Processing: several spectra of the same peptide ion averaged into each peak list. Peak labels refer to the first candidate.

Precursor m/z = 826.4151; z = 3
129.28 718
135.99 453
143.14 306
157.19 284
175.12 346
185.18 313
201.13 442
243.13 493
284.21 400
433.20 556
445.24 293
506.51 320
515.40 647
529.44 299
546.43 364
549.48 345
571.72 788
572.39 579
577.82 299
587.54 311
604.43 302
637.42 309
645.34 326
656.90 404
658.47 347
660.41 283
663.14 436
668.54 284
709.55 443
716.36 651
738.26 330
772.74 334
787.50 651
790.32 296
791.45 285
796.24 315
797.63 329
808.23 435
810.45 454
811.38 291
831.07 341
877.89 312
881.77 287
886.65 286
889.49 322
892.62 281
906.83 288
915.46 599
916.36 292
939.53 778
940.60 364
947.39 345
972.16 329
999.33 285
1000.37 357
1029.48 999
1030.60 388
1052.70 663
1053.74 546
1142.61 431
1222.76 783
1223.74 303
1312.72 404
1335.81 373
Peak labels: 433.20 y4, 515.40 b9++, 529.44 y5-NH3, 546.43 y5, 645.34 b5, 656.90 b12++, 668.54 y12++, 709.55 y6, 716.36 b6, 787.50 b7, 810.45 y7, 811.38 y7 isotope, 881.77 y16++, 915.46 b8, 916.36 b8 isotope, 939.53 y8, 940.60 y8 isotope, 1029.48 b9, 1030.60 b9 isotope, 1052.70 y9, 1053.74 y9 isotope, 1142.61 b10, 1222.76 y11, 1223.74 y11 isotope, 1312.72 b12, 1335.81 y12
Possible identities:
1. HSQYEAAQNLLGILETYLNN[Deamidated]GK [high]
2. HSQYEAAQNLLGILETYLN[Deamidated]NGK [very low]
The fragments leave the site open.
Chemical formula: C109H169N29O37
Share of listed intensity explained: 48%
Cleavages seen: 14 of 21
Residues whose order the peaks leave open: H1-E5, N19-K22

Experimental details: The sample was obtained from Zea mays. Fragmentation: HCD. Fragment tolerance: 0.5 m/z.